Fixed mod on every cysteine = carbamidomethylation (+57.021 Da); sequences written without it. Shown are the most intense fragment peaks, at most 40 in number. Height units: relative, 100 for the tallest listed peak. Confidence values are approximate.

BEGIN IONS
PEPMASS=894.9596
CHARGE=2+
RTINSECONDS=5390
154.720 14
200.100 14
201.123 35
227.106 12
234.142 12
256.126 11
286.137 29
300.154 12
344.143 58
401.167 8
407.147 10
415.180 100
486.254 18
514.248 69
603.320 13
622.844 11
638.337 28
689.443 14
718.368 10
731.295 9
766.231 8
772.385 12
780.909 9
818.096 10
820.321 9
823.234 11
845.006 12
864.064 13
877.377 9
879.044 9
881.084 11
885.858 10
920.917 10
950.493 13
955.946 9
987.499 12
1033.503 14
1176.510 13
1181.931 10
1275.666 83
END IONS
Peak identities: y(6) (603.320) | y(9) (950.493) | y(12) (1275.666) | y(12)++ (638.337) | y(15)++ (780.909) | b(3) (344.143) | b(4) (415.180) | b(5) (514.248) | y(15)-NH3++ (772.385) | a(2) (201.123) | a(5) (486.254) | DAV internal (286.137) | IDA internal (300.154)
Interpretation: DIDAVPEVFSLSAGVNR
Conf.: 90%
Close rivals: -
Modifications: none | Backbone bonds with an ion: 6 of 16 | Order taken from the database: D1-I2, P6-V8, F9-L11, S12-R17

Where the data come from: Sample from Haloferax mediterranei ATCC 33500. Sample details: strain: R-4 (ATCC 33500); material: membrane fraction (detergent micelles); genotype: wild type; treatment: anaerobic with 50 mM nitrate (denitrifying); time: 6 days anaerobic incubation; medium: 20% salt water with 0.5% yeast extract; extract: Triton X-100 solubilised membrane proteins; method: reversed-phase peptide LC, positive ESI QTOF, Auto MS/MS. The protein sample was treated with trypsin for digestion. MS/MS fragmentation: CID.